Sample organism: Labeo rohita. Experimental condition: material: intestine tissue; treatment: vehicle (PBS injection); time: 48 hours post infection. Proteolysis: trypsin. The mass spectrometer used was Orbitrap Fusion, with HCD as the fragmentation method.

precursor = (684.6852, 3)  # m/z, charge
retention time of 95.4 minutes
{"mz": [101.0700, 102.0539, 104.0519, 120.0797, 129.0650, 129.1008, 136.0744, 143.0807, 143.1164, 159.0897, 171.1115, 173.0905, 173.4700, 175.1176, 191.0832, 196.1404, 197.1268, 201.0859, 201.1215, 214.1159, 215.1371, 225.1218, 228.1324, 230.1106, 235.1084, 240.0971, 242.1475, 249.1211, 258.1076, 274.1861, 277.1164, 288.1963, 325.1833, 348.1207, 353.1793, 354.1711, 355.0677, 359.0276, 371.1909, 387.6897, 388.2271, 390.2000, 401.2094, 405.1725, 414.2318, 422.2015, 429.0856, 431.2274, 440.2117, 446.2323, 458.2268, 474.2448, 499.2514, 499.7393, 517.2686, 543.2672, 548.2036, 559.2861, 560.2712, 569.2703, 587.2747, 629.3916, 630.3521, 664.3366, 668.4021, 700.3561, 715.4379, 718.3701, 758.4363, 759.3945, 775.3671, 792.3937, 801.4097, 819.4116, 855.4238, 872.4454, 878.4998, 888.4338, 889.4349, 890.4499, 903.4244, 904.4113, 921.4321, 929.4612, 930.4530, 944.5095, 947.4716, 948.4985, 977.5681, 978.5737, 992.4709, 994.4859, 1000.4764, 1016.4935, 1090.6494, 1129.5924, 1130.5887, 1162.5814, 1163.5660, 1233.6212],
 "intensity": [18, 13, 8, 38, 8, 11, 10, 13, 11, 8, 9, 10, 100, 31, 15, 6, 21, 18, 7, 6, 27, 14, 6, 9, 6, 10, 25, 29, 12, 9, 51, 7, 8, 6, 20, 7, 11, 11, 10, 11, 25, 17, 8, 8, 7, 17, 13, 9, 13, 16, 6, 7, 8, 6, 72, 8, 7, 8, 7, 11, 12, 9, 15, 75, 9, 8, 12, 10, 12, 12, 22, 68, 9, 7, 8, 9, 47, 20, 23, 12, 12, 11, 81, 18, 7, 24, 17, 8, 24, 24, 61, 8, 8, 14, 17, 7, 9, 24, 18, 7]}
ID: ELQSFLTAGLAEQFENVR
Certainty: near certain, 99%
Lower-ranked matches: none close
Calculated mass: 2051.0324 Da; Error: +0.7 ppm; Observed mass: 2051.034 Da; Order taken from the database: E1-Q3, F5-L6
Peak annotations: {"Q immonium": 101.07, "a1": 102.05, "F immonium": 120.08, "int. AG": 129.07, "int. GL-CO": 143.12, "int. GL": 171.11, "int. TA": 173.09, "y1": 175.12, "int. AE": 201.09, "int. NV": 214.12, "a2": 215.14, "b2-H2O": 225.12, "int. TAG": 230.11, "int. EQ-H2O": 240.10, "int. LQ": 242.15, "int. FE-CO": 249.12, "int. EQ": 258.11, "y2": 274.19, "int. FE": 277.12, "b3-H2O": 353.18, "b3-NH3": 354.17, "b3": 371.19, "y6-H2O^2": 387.69, "y3": 388.23, "int. EQF": 405.17, "b4-H2O": 440.21, "b4": 458.23, "y4-H2O": 499.25, "y4": 517.27, "b5-H2O": 587.27, "y5": 664.34, "b6-H2O": 700.36, "b6": 718.37, "y6-NH3": 775.37, "y6": 792.39, "b7-H2O": 801.41, "b7": 819.41, "b8-H2O": 872.45, "b8": 890.45, "y7-H2O": 903.42, "y7-NH3": 904.41, "y7": 921.43, "b9-H2O": 929.46, "b9-NH3": 930.45, "b9": 947.47, "y8": 992.47, "y10": 1162.58, "y11": 1233.62}